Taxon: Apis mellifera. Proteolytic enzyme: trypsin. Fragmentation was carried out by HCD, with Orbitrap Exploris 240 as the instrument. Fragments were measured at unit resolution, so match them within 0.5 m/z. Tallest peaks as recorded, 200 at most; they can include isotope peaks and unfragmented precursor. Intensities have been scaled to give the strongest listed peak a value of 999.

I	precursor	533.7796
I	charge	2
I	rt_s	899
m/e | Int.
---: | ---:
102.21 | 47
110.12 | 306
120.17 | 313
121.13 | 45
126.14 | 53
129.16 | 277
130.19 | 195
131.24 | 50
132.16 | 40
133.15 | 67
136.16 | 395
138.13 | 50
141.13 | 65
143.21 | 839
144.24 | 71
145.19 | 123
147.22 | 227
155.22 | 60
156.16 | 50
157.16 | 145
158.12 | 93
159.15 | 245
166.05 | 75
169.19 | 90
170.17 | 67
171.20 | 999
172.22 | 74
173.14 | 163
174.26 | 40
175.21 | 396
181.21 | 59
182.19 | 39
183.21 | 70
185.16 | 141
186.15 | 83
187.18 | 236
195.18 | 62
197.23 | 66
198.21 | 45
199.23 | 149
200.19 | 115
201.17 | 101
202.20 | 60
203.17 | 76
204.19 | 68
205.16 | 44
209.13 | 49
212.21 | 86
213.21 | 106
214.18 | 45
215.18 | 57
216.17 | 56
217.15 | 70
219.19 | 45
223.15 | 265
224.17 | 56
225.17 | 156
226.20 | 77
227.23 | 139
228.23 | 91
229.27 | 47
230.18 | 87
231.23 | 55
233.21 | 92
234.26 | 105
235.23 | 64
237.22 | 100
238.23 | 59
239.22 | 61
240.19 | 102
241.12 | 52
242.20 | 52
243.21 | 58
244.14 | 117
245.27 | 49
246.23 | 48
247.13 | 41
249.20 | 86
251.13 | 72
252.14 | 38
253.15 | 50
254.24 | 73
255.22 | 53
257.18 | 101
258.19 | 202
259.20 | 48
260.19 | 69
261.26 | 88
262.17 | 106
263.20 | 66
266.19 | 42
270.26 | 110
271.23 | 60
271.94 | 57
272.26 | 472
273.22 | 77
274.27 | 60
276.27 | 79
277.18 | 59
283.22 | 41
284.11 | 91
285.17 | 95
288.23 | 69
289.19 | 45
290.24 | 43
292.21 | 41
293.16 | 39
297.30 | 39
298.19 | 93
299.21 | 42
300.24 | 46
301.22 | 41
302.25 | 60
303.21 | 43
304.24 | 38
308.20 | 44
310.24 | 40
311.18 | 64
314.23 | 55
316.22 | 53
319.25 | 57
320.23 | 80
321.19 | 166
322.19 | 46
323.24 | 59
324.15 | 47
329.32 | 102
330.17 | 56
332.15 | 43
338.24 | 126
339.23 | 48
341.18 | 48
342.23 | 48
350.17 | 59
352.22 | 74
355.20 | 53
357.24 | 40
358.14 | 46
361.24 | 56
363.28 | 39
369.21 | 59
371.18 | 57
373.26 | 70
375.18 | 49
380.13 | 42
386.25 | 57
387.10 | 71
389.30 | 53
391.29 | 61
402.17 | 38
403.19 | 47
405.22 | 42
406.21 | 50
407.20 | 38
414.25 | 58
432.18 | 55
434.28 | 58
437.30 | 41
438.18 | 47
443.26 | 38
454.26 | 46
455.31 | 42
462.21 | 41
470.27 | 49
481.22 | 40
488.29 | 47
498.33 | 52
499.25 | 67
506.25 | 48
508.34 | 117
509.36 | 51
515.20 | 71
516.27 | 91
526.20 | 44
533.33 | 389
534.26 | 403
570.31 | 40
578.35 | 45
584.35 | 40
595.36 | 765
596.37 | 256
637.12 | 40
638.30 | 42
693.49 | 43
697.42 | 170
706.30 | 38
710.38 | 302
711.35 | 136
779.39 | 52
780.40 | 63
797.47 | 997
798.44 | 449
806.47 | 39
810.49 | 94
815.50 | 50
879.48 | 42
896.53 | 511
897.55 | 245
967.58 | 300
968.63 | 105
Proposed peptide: VAVSDSGLYR (confidence 0.99)
Theoretical neutral mass: 1065.5455 Da
Precursor error: -0.8 ppm
Share of listed intensity explained: 36%
Protein: Basement membrane-specific heparan sulfate proteoglycan core protein isoform X32 (LOC409722, A0A7M7MMJ1)
Observed mass: 1065.545 Da
Annotation:
- 136.16: immonium Y
- 143.21: a2
- 157.16: y1-H2O
- 171.20: b2
- 175.21: y1
- 270.26: b3
- 298.19: y5^2+
- 320.23: y2-H2O
- 321.19: y2-NH3
- 329.32: a4
- 338.24: y2
- 357.24: b4
- 508.34: y4
- 509.36: y4 M+1
- 595.36: y5
- 596.37: y5 M+1
- 710.38: y6
- 711.35: y6 M+1
- 797.47: y7
- 798.44: y7 M+1
- 896.53: y8
- 897.55: y8 M+1
- 967.58: y9
- 968.63: y9 M+1